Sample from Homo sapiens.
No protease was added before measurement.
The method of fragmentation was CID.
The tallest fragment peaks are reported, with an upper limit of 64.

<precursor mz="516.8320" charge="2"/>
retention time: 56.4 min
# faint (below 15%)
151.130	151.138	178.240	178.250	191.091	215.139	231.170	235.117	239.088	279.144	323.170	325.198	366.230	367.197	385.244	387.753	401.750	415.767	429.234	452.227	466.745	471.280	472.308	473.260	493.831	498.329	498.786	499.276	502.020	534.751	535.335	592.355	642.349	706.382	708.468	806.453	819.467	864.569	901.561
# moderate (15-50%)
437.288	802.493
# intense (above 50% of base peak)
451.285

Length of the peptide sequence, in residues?
10 residues in total.

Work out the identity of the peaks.
231.17 [y2 +VL], 498.33 [y5 +GPL], 708.47 [y7 +PL], 864.57 [y8 +R], 325.20 [b3 +APR], 535.34 [b5 +PL], 592.36 [b6 +G], 802.49 [b8 +PL], 401.75 [b8^2], 901.56 [b9 +V], 451.29 [b9^2]

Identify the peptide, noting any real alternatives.
APRPLGPLVL, 0.99

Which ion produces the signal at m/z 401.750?
Identity of m/z 401.750: b8^2 - the first 8 residues (APRPLGPL), charge 2+.

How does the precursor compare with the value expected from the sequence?
The mass error is +0.3 ppm, as the calculated m/z is 516.8319.